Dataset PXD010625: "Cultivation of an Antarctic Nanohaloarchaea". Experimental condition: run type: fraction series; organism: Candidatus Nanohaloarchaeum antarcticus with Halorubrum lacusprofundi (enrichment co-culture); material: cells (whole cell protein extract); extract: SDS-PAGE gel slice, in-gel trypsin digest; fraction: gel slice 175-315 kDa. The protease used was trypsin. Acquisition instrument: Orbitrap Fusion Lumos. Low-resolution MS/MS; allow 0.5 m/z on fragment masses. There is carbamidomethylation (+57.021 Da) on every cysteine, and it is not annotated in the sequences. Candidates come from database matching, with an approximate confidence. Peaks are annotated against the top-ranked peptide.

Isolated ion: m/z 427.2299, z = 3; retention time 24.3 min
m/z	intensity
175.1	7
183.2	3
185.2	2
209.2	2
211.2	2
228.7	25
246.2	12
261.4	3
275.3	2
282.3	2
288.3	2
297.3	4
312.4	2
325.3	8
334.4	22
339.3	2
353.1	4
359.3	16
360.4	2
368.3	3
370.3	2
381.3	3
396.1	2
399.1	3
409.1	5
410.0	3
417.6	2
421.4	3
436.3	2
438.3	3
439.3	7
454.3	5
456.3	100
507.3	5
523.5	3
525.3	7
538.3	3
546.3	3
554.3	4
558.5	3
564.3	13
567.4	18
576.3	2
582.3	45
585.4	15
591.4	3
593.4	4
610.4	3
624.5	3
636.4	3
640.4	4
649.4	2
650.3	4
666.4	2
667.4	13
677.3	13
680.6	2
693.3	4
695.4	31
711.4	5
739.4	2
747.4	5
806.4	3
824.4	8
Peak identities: 175.1 y1, 246.2 y2, 359.3 y3, 456.3 y4, 228.7 y4++, 585.4 y5, 353.1 b4, 454.3 b5, 525.3 b6, 582.3 b7, 695.4 b8, 824.4 b9, 438.3 y4-H2O, 439.3 y4-NH3, 567.4 y5-H2O, 564.3 b7-H2O, 677.3 b8-H2O, 806.4 b9-H2O, 667.4 a8, 360.4 y3 isotope
Assignment: GSAHTAGIEPIAR
ID confidence: almost certain, 99%
Modified residues: none
Elemental formula: C54H90N18O18
Precursor mass error: -0.1 ppm
Explained intensity: 69%
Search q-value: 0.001
Stretches of unproven order: G1-H4